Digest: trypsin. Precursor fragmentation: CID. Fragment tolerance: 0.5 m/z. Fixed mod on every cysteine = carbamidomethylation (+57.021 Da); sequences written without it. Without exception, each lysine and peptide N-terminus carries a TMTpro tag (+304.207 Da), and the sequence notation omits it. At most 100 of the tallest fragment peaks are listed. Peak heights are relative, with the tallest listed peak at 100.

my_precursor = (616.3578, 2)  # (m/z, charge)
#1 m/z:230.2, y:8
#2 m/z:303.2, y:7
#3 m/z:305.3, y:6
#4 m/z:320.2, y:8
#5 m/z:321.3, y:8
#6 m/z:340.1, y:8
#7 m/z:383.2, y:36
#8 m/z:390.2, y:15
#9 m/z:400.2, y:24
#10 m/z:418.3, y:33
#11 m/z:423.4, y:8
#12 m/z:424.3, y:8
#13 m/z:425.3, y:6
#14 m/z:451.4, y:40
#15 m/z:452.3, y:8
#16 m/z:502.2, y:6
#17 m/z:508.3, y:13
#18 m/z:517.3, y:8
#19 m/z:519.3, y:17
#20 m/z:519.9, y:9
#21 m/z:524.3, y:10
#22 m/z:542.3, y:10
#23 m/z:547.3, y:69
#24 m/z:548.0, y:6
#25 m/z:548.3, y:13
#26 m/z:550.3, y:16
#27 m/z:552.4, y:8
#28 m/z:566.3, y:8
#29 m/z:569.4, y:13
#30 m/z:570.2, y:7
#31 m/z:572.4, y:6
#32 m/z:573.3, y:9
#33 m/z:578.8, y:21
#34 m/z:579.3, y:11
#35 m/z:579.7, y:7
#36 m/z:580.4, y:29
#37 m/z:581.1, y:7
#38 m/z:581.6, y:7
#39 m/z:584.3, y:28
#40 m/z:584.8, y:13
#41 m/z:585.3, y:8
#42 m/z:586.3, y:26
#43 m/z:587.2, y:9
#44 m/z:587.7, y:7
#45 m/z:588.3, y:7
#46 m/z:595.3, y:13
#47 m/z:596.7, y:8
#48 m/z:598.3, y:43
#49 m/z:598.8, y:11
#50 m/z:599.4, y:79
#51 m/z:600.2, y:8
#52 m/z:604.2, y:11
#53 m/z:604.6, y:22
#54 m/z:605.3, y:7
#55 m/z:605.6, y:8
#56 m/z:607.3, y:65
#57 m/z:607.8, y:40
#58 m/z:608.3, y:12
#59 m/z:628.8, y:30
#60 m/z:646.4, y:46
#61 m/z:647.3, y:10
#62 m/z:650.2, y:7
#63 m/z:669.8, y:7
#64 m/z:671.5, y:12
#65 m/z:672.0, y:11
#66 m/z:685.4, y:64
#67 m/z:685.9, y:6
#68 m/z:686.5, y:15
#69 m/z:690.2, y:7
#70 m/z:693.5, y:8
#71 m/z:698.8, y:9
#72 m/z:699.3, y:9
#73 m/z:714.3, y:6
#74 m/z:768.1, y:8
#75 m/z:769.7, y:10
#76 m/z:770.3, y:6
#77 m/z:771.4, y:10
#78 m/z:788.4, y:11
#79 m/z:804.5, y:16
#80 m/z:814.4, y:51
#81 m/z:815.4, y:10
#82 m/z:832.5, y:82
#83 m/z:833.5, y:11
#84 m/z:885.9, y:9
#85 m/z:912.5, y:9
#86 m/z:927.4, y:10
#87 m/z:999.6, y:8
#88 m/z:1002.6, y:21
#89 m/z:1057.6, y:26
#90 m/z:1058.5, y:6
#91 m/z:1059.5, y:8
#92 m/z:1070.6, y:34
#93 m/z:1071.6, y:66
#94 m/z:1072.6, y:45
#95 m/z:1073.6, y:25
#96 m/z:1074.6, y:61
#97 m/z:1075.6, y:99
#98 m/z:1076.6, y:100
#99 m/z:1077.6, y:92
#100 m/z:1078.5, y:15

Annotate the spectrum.
y3 (303.2), a1 (390.2), y4 (400.2), b1 (418.3), a2 (519.3), b2 (547.3), y5 (586.3), y5 M+1 (587.2), precursor-H2O²⁺ (607.3), b3 (646.4), b3 M+1 (647.3), y6 (685.4), a4 (804.5), y7 (814.4), y7 M+1 (815.4), b4 (832.5), b4 M+1 (833.5), b7 (1057.6), b7 M+1 (1058.5)

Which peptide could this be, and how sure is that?
LEVWPGAR
P(correct): 99%

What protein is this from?
Ras GTPase-activating protein 4 (RASA4, O43374), residues 124 to 131 (shared; other genes: 1).

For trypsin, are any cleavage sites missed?
None.

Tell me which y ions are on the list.
y3, y4, y5, y6 and y7.

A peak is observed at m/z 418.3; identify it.
Peak m/z 418.3 -> b1: the first residue (L), charge 1+.